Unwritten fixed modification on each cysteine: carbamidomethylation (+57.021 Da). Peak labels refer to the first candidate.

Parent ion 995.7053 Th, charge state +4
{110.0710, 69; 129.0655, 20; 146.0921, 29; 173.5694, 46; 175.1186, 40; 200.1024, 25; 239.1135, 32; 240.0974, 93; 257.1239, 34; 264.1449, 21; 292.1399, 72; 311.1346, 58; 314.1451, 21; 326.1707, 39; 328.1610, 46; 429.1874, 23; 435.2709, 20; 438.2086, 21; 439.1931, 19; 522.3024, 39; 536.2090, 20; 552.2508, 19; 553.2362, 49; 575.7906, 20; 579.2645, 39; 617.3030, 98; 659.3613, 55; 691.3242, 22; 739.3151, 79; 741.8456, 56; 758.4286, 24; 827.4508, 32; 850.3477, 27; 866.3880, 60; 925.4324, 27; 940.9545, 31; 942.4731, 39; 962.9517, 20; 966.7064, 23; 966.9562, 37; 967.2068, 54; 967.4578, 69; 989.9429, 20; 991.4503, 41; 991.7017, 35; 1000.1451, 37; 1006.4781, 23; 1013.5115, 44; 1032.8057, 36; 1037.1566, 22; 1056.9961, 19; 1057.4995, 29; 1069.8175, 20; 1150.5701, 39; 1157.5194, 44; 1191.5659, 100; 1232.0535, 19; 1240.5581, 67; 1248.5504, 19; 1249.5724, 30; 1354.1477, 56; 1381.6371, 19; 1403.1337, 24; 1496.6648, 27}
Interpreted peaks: 175.1186 is y1 +R | 435.2709 is y3 +FI | 522.3024 is y4 +S | 659.3613 is y5 +H | 758.4286 is y6 +V | 925.4324 is y7 +S[Phospho] | 1248.5504 is y10 +HAD | 989.9429 is y17++ | 1240.5581 is y22++ | 1403.1337 is y25++ +PLD | 1032.8057 is y28+++ +PGH | 257.1239 is b2 +QQ | 328.1610 is b3 +A | 827.4508 is y7-H3PO4 | 942.4731 is y8-H3PO4 | 1013.5115 is y9-H3PO4 | 1150.5701 is y10-H3PO4 | 575.7906 is y10-H3PO4++ | 1381.6371 is y12-H3PO4 | 691.3242 is y12-H3PO4++ | 1496.6648 is y13-H3PO4 | 940.9545 is y17-H3PO4++ | 1006.4781 is y18-H3PO4++ | 1056.9961 is y19-H3PO4++ | 1191.5659 is y22-H3PO4++ | 1232.0535 is y22-NH3++ | 1354.1477 is y25-H3PO4++ | 239.1135 is b2-H2O | 240.0974 is b2-NH3 | 311.1346 is b3-NH3 | 438.2086 is b4-H2O | 439.1931 is b4-NH3 | 552.2508 is b5-H2O | 553.2362 is b5-NH3 | 739.3151 is b6-NH3 | 866.3880 is b7-H2O | 1157.5194 is b10-H2O | 579.2645 is b10-H2O++ | 741.8456 is b13-H2O++ | 991.4503 is precursor-NH3++++ | 200.1024 is int QA | 292.1399 is int PGH | 314.1451 is int AQN | 326.1707 is int PLD | 429.1874 is int QNW | 617.3030 is int PGHPLD | 110.0710 is Imm-H | 991.7017 is precursor-NH3++++ 13C | 1057.4995 is y19-H3PO4++ 13C
Best match: QQAQNWQPGHPLDPATTMGTLIDCAHADS[Phospho]VHSFIR - very strong
Bond coverage: 13 of 34
Order not fixed by the main ion series: Q4-Q7, P8-H10, P11-D13, P14-M18, G19-A25, H26-D28, F33-I34

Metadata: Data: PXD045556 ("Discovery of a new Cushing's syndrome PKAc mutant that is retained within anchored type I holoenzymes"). The study covers Escherichia coli and Homo sapiens. Sample conditions: material: purified recombinant PKA catalytic subunit; genotype: PKAc W196G; method: nano-LC C18, Orbitrap Fusion, HCD DDA.